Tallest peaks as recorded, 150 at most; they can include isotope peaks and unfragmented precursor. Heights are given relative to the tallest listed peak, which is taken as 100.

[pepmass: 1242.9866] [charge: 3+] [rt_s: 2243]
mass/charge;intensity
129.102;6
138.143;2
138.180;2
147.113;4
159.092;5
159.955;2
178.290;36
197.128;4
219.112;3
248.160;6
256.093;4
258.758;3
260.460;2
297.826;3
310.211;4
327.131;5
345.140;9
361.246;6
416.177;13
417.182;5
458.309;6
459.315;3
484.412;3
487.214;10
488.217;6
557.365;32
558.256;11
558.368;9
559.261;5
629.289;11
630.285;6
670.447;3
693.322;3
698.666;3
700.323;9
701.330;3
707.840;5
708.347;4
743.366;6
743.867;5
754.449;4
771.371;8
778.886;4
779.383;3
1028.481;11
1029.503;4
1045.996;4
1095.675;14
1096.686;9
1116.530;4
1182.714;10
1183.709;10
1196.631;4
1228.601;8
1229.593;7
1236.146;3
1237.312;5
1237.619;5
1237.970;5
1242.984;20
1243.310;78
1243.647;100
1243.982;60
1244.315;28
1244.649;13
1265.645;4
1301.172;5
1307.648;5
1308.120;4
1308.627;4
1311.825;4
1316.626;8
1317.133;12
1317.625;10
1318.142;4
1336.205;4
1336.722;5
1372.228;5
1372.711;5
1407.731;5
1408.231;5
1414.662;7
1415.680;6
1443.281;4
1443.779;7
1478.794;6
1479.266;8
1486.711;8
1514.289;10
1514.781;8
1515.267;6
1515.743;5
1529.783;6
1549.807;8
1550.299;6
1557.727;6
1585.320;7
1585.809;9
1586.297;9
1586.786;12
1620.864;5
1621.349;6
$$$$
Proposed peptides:
* AAPGDRTMLDSLWAAAQEFQAWKSPGASLLPVLTK (90%)
Elemental formula: C169H264N44O49S; Error: +3.8 ppm; Backbone bonds with an ion: 15 of 34; Source protein: Triokinase/FMN cyclase (Tkfc, Q8VC30); Location: 488-522
Ions assigned:
mz,ion
129.102,y1-H2O+
147.113,y1+
159.092,imm. W
248.160,y2+
310.211,internal-LPV
361.246,y3+
557.365,y5+
558.256,b11++
558.368,y5+ isotope
670.447,y6+
707.840,b13++
708.347,b13++ isotope
743.366,b14++
743.867,b14++ isotope
778.886,b15++
779.383,b15++ isotope
1028.481,b10+
1095.675,y11+
1096.686,y11+ isotope
1182.714,y12+
1183.709,y12+ isotope
1228.601,b12+
1237.312,precursor-NH3+++
1242.984,precursor+++
1243.310,precursor+++ isotope
1243.647,precursor+++ 2nd isotope
1243.982,precursor+++ 3rd isotope
1307.648,b24-H2O++
1308.120,b24-NH3++
1308.627,b24-NH3++ isotope
1316.626,b24++
1317.133,b24++ isotope
1317.625,b24++ 2nd isotope
1407.731,y26++
1408.231,y26++ isotope
1414.662,b13+
1529.783,y28++

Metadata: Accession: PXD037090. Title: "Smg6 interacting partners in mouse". organism=Mus musculus. Experimental condition: material: chromatoid body from testis; genotype: Smg6 germ-cell conditional knockout (Ngn3-Cre); extract: DDX4 immunoprecipitation (chromatoid body isolation). Cleaved with trypsin. Setup: LTQ Orbitrap Elite, HCD.